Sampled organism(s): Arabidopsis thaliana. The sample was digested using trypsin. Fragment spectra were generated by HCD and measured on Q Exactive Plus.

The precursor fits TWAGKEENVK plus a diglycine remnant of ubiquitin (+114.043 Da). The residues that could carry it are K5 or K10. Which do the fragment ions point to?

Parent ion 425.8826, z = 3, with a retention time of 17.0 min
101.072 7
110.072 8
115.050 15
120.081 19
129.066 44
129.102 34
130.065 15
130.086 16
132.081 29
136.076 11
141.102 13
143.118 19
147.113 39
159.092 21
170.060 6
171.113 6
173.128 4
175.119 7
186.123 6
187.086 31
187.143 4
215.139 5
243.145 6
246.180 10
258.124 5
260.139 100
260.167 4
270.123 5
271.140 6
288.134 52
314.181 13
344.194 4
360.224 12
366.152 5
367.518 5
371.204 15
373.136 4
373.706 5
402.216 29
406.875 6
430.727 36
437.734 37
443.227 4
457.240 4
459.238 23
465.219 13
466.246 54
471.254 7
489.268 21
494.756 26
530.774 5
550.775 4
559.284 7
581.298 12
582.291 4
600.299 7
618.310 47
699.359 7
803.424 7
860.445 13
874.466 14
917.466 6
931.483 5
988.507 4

Modified at K5: TWAGK[GG]EENVK. Modification at K5 explains y1 at 147.113, y4 at 489.268 and y5 at 618.310; modification at K10 does not.

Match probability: 0.99
Peak assignments: 147.113 [y1], 246.180 [y2], 360.224 [y3], 489.268 [y4], 618.310 [y5], 860.445 [y6], 430.727 [y6 2+], 917.466 [y7], 459.238 [y7 2+], 988.507 [y8], 494.756 [y8 2+], 288.134 [b2], 129.102 [y1-H2O], 130.086 [y1-NH3], 471.254 [y4-H2O], 600.299 [y5-H2O], 270.123 [b2-H2O], 260.139 [a2], 101.072 [internal AG-CO], 129.066 [internal AG], 258.124 [internal WA], 371.204 [internal AGK[GG]], 373.136 [internal EEN], 159.092 [imm. W]